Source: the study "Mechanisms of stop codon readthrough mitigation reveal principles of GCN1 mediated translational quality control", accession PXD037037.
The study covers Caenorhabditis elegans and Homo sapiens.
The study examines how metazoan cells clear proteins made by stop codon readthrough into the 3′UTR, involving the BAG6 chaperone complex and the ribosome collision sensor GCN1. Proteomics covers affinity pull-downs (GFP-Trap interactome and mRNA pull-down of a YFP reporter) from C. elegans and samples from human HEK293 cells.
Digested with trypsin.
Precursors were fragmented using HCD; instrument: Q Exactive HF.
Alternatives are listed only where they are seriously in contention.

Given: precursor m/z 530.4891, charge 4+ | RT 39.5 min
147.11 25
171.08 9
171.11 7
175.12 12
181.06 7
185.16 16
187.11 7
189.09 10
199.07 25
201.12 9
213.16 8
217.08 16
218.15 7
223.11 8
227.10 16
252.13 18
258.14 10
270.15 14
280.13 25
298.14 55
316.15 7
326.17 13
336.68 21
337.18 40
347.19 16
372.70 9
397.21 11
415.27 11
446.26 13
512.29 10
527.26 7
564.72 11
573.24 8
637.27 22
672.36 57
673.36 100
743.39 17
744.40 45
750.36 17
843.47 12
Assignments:
175.12 y1
637.27 y5
750.36 y6
564.72 b10^2
223.11 a2
Putative peptide: SYDHHTDGSQQILSSC[Carbamidomethyl]QR - uncertain
Neutral mass: 2117.927 Da